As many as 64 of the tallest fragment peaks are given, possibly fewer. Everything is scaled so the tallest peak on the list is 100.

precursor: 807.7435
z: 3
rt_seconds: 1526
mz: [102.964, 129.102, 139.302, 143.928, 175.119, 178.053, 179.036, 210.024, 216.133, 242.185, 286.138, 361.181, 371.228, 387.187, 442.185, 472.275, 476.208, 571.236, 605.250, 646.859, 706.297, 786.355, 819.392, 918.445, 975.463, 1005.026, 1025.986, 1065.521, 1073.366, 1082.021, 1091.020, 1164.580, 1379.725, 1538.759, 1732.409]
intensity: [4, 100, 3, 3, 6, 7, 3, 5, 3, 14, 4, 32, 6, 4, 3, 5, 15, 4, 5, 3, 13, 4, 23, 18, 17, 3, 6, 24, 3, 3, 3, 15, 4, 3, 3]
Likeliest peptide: IKETPSEQESKVFVLTEN[+0.9840]GER
Conf.: confident
Formula: C104H169N27O39 | Calculated mass: 2420.2071 Da | Precursor error: +0.6 ppm | Intensity explained: 58% | Bond coverage: 13 of 20 | From protein: Calmin (CLMN, Q96JQ2) | Observed mass: 2420.209 Da | Stretches of unproven order: I1-K2, P5-E9, S10-K11, G19-E20
Fragment matches:
y_1	175.119
int(SK)	216.133
b_2	242.185
int(TPS)	286.138
y_3	361.181
b_3	371.228
b_4	472.275
y_4	476.208
int(PSEQE)	571.236
y_5	605.250
y_6	706.297
y_7	819.392
y_8	918.445
y_17++	975.463
y_18++	1025.986
y_9	1065.521
y_19-NH3++	1082.021
y_10	1164.580
y_12	1379.725

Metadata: The sample analysed here came from Homo sapiens. The sample: material: ejaculated spermatozoa. The digest was prepared with trypsin. Peptides were fragmented with HCD.